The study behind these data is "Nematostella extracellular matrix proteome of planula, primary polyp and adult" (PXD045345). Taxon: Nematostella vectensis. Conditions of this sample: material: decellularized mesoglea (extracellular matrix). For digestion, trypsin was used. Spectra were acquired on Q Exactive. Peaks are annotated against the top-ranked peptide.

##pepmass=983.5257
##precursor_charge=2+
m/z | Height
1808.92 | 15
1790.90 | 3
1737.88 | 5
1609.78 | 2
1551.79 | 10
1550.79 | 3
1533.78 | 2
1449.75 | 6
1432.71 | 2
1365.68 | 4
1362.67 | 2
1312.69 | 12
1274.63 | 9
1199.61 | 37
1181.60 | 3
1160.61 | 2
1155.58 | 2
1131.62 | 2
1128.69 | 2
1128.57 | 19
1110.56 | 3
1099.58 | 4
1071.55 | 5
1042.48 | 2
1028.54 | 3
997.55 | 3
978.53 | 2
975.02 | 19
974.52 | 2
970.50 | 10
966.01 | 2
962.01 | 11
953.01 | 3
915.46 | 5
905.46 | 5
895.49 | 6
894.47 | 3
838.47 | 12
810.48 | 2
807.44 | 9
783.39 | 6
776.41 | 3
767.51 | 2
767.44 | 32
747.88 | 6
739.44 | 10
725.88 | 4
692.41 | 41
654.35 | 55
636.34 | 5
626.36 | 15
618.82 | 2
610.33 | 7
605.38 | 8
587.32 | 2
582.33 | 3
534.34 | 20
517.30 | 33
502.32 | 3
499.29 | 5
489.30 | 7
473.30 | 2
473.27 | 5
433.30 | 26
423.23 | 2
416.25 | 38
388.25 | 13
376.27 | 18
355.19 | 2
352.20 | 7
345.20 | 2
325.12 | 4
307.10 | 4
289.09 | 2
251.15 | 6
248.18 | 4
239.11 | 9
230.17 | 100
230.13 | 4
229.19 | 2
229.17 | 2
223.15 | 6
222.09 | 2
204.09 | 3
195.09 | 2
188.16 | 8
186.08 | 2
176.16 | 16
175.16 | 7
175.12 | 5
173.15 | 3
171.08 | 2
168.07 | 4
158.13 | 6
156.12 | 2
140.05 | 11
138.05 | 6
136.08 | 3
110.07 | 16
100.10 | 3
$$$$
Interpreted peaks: {"110.07": "imm. H", "136.08": "imm. Y", "223.15": "internal HI-CO", "230.17": "intact tag", "239.11": "internal TH", "251.15": "internal HI", "352.20": "internal THI", "376.27": "y1", "388.25": "a1", "416.25": "b1", "423.23": "internal THIA", "433.30": "y2", "489.30": "a2", "499.29": "b2-H2O", "517.30": "b2", "534.34": "y3", "605.38": "y4", "626.36": "a3", "636.34": "b3-H2O", "654.35": "b3", "692.41": "y5", "739.44": "a4", "767.44": "b4", "807.44": "y6", "810.48": "a5", "838.47": "b5", "895.49": "b6", "970.50": "y7", "974.52": "prec-H2O^2+", "978.53": "b7-H2O", "1071.55": "y8", "1110.56": "y9-H2O", "1128.57": "y9", "1181.60": "y10-H2O", "1199.61": "y10", "1274.63": "b9", "1312.69": "y11", "1449.75": "y12", "1550.79": "y13"}
Best match: [TMT6plex]-WTHIAGTYDSATGK[TMT6plex] [almost certain]
Intensity explained: 70%
Backbone bonds with an ion: 13 of 13
Organism: Nematostella vectensis
Observed mass: 1965.037 Da